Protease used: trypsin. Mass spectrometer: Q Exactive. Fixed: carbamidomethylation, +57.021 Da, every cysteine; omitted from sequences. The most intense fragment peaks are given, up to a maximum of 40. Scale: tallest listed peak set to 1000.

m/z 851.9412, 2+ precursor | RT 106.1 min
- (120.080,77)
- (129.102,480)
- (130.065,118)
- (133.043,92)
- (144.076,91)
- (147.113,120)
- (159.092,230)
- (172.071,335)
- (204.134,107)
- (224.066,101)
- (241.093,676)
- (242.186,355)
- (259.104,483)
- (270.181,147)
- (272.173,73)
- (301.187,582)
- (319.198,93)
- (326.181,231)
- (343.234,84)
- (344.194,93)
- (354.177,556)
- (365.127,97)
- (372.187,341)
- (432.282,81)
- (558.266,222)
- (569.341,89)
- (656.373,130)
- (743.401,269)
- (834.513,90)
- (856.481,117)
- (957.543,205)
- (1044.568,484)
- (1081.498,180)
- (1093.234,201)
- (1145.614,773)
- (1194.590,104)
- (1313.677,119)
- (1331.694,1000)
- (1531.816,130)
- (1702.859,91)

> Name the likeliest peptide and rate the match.
(+43.01)-QSIWTSTISSHLATK
Confidence: fairly confident, 90%

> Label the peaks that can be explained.
- 147.113: y1
- 319.198: y3
- 432.282: y4
- 569.341: y5
- 656.373: y6
- 743.401: y7
- 856.481: y8
- 957.543: y9
- 1044.568: y10
- 1145.614: y11
- 1331.694: y12
- 1531.816: y14
- 172.071: b1
- 259.104: b2
- 372.187: b3
- 558.266: b4
- 129.102: y1-H2O
- 301.187: y3-H2O
- 1313.677: y12-H2O
- 241.093: b2-H2O
- 354.177: b3-H2O
- 144.076: a1
- 344.194: a3
- 159.092: immonium W

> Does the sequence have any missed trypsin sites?
No missed cleavages.

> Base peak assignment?
The peak at m/z 1331.694 is assigned to y12, which represents the last 12 residues (WTSTISSHLATK), charge 1+.